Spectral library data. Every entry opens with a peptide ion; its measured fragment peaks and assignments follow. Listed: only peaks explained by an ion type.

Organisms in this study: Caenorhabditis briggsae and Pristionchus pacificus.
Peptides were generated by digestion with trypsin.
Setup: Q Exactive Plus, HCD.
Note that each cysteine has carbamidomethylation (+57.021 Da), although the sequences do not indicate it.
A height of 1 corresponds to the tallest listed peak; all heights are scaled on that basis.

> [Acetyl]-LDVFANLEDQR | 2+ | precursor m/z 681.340
120.0811   0.18 = imm F
128.1073   0.35 = a1
175.1192   0.09 = y1
187.1071   0.03 = internal-DV-28
191.1182   0.03 = internal-FA-28
215.1026   0.03 = internal-DV
219.1130   0.03 = internal-FA
219.1488   0.05 = internal-VF-28
228.1341   0.01 = internal-NL
243.1342   0.14 = a2
247.1443   0.06 = internal-VF
253.1183   0.09 = b2-18
271.1290   1.00 = b2
286.1506   0.02 = y2-17
303.1779   0.32 = y2
318.1815   0.02 = internal-VFA
333.1570   0.03 = internal-FAN
342.2029   0.07 = a3
352.1874   0.06 = b3-18
370.1976   0.56 = b3
418.2035   0.08 = y3
489.2703   0.03 = a4
496.7434   0.03 = y8^2+
499.2546   0.03 = b4-18
517.2666   0.10 = b4
547.2471   0.17 = y4
588.3055   0.05 = b5
660.3323   0.14 = y5
702.3447   0.03 = b6
757.3474   0.03 = y6-17
774.3744   0.38 = y6
815.4273   0.03 = b7
828.3864   0.05 = y7-17
845.4113   0.55 = y7
975.4606   0.04 = y8-17
992.4804   0.61 = y8
1074.5206   0.02 = y9-17
1091.5492   0.17 = y9
1206.5740   0.07 = y10
Confidence: 85%

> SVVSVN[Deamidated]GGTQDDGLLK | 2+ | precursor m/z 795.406
129.1018   0.02 = y1-18
130.0861   0.03 = y1-17
147.1132   0.07 = y1
159.1129   0.44 = a2
169.0972   0.02 = b2-18
187.1079   0.84 = b2
199.1427   0.01 = internal-VV
260.1967   0.04 = y2
268.1660   0.14 = b3-18
286.1762   0.26 = b3
345.2158   0.01 = a4
355.1977   0.48 = b4-18
359.1550   0.02 = internal-SVN[Deamidated]G
373.2084   0.17 = b4
401.2010   0.01 = internal-VSVN[Deamidated]
430.3023   0.10 = y4
444.2797   0.03 = a5
454.2664   0.16 = b5-18
472.2743   0.02 = b5
545.3314   0.06 = y5
550.7639   0.04 = y11-18^2+
559.7704   0.13 = y11^2+
600.2992   0.03 = y12-18^2+
609.3044   0.18 = y12^2+
626.3185   0.01 = b7-18
643.8152   0.03 = y13-18^2+
652.8203   0.07 = y13^2+
660.3578   0.05 = y6
693.3505   0.03 = y14-18^2+
702.3574   0.07 = y14^2+
786.3961   0.03 = prec-18^2+
788.4167   0.03 = y7
889.4622   0.04 = y8
946.4849   0.12 = y9
1003.5056   0.17 = y10
1100.5225   0.07 = y11-18
1118.5342   1.00 = y11
1199.5930   0.02 = y12-18
1217.5999   0.20 = y12
1286.6276   0.04 = y13-18
1304.6350   0.35 = y13
1403.7047   0.07 = y14
Confidence: 99%

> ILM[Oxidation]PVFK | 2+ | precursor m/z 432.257
70.0659   0.04 = imm P
72.0816   0.07 = imm V
84.0817   0.03 = imm K-17
86.0971   1.00 = imm L/I
120.0811   0.08 = imm F
129.1027   0.04 = y1-18
130.0864   0.02 = y1-17
147.1127   0.05 = y1
169.1334   0.02 = internal-PV-28
197.1285   0.03 = internal-PV
199.1806   0.20 = a2
227.1750   0.08 = b2
261.1273   0.03 = internal-LM[Oxidation]
294.1818   0.04 = y2
344.1625   0.02 = internal-M[Oxidation]PV
344.1997   0.01 = internal-PVF
374.2123   0.02 = b3
375.7137   0.03 = y6^2+
393.2498   0.01 = y3
400.2582   0.01 = prec-64^2+
400.7583   0.01 = prec-64^2+ iso1
490.3026   0.14 = y4
491.2354   0.01 = internal-M[Oxidation]PVF
573.3418   0.05 = y5-64
637.3387   0.15 = y5
686.4263   0.04 = y6-64
750.4230   0.13 = y6
Confidence: 99%